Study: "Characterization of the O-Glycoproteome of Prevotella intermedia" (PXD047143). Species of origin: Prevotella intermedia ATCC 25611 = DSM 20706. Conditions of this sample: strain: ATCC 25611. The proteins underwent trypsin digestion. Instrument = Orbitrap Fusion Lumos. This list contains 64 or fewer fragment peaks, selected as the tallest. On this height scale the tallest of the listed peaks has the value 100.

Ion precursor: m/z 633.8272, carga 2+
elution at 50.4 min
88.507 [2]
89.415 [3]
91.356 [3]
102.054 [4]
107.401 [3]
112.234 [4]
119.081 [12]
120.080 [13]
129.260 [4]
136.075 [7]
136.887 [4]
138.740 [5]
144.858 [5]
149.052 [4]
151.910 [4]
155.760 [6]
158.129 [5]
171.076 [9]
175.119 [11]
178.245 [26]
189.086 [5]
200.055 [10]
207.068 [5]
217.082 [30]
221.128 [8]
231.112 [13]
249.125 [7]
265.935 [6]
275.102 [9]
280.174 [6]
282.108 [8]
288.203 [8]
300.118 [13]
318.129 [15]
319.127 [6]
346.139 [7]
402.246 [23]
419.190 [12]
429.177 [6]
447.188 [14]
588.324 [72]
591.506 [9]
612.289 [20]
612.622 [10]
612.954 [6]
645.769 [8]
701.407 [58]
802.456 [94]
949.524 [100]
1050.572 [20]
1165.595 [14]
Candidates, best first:
1. TDTFTLWNLR	0.50
2. TDTFTLWNIR	0.50
I/L variants: identical fragment masses.
Interpreted peaks (first sequence):
120.080	immonium F
175.119	y1
189.086	a2
217.082	b2
221.128	int. TF-CO
231.112	int. TF-H2O
249.125	int. TF
288.203	y2
300.118	b3-H2O
318.129	b3
402.246	y3
447.188	b4-H2O
588.324	y4
701.407	y5
802.456	y6
949.524	y7
1050.572	y8
1165.595	y9